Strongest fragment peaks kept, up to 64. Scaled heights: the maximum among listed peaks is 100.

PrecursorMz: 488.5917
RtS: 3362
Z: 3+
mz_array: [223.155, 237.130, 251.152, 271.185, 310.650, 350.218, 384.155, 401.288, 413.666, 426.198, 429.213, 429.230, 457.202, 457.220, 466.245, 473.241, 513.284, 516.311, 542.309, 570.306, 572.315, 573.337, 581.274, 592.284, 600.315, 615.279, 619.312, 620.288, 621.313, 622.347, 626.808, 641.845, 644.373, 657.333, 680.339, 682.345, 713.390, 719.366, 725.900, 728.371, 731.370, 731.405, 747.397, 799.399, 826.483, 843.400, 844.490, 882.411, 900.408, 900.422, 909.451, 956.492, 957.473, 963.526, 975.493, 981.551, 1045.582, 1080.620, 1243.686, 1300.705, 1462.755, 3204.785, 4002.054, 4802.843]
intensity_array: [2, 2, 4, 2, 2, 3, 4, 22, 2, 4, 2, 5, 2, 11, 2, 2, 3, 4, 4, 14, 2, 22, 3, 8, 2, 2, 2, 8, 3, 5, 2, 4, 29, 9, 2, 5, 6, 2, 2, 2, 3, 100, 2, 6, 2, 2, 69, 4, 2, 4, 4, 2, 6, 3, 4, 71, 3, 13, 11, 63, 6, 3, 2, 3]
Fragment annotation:
  223.16 int(HL-CO)
  251.15 int(HL)
  310.65 b5++
  350.22 int(VHL)
  384.16 b3
  401.29 y3
  457.22 int(GYVH)
  513.28 int(YVHL)
  516.31 y4
  573.34 y5
  620.29 b5
  622.35 y11++
  641.85 y12-H2O++
  644.37 y6
  713.39 y7-H2O
  731.41 y7
  826.48 y8-H2O
  844.49 y8
  981.55 y9
  1080.62 y10
  1243.69 y11
  1300.71 y12
Likeliest peptide: YGYVHLSAGDLLR
Estimated probability: 0.99
Also possible: n/a
Modified residues: none
Molecular formula: C67H102N18O19
Theoretical neutral mass: 1462.7569 Da
Share of listed intensity explained: 76%
Cleavages seen: 10 of 12
Measured neutral mass: 1462.753 Da
Stretches of unproven order: L11-R13

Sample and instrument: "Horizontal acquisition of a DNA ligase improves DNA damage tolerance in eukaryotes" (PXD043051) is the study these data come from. This one is from Adineta vaga. Recorded for this sample: material: whole animal soluble protein extract. Digestion enzyme: trypsin. Spectra were acquired on timsTOF Pro.